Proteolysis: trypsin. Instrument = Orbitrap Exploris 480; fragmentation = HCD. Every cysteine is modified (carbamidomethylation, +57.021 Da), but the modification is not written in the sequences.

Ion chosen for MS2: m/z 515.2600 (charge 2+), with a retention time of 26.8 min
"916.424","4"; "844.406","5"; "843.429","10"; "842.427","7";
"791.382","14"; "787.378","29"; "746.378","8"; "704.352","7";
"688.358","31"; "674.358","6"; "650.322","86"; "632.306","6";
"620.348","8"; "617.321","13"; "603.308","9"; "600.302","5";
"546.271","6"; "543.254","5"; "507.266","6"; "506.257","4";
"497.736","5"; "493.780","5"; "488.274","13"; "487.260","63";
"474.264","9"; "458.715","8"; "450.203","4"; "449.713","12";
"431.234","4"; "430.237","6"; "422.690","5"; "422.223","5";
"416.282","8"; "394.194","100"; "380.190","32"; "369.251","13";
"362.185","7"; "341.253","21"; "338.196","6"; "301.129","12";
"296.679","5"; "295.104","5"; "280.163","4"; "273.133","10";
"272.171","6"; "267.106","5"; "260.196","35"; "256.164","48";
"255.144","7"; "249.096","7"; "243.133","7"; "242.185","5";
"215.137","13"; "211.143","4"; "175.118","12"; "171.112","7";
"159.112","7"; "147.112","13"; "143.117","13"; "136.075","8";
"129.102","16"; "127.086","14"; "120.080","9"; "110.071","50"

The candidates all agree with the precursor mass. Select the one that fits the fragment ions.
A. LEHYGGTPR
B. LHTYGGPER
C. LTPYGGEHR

A
Ion types: b and y; matched: 12 for A, 3 for B and 4 for C.

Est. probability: 0.99
Peak assignments:
  394.19 y_7++
  650.32 y_6
  487.26 y_5
  110.07 Imm-H
  380.19 b_3
  787.38 y_7
  215.14 a_2
  301.13 internal HY
  175.12 y_1
  449.71 y_8-H2O++
  273.13 internal HY-CO
  136.08 Imm-Y
  458.72 y_8++
  243.13 b_2
  362.19 b_3-H2O
  255.14 y_2-NH3
  249.10 internal EH-H2O
  272.17 y_2
  430.24 y_4
  632.31 y_6-H2O
  267.11 internal EH
  543.25 b_4
  506.26 precursor-H2O++
  450.20 y_8-NH3++
  916.42 y_8